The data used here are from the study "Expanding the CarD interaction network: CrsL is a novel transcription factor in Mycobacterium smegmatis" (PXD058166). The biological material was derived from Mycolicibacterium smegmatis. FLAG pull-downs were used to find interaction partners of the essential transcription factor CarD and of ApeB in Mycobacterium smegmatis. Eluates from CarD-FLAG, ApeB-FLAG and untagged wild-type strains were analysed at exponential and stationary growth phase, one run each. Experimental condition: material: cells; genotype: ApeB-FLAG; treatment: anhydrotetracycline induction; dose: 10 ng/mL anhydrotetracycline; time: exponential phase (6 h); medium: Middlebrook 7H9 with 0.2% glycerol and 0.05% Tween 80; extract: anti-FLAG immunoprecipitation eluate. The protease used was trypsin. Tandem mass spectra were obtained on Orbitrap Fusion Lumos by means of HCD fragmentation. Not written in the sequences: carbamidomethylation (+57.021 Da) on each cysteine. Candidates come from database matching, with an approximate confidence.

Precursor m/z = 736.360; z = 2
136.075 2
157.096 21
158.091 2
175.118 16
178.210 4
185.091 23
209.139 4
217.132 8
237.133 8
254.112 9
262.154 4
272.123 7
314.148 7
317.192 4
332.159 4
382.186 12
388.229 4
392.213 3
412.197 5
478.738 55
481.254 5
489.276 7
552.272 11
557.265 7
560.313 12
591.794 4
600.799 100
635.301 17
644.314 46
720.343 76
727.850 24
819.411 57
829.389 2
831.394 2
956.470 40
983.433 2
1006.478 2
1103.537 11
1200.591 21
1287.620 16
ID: SPSPFHVCATAAAR
How sure: 99%
Modified residues: only the fixed ones
Molecular formula: C63H98N20O19S
Theoretical neutral mass: 1470.7038 Da
Share of listed intensity explained: 92%
Bond coverage: 11 of 13
Protein match: Probable M18 family aminopeptidase 2 (apeB, I7FLC6)
Specificity: one end was not made by the enzyme
Order not fixed by the main ion series: S1-P2
Peaks accounted for:
175.118	y1
317.192	y3
388.229	y4
489.276	y5
560.313	y6
720.343	y7
819.411	y8
956.470	y9
478.738	y9++
1103.537	y10
552.272	y10++
1200.591	y11
600.799	y11++
1287.620	y12
644.314	y12++
185.091	b2
272.123	b3
983.433	b9
158.091	y1-NH3
591.794	y11-H2O++
254.112	b3-H2O
157.096	a2
727.850	parent-NH3++
209.139	internal HV-CO
237.133	internal HV
314.148	internal SPF-H2O
332.159	internal SPF
382.186	internal PFH
481.254	internal PFHV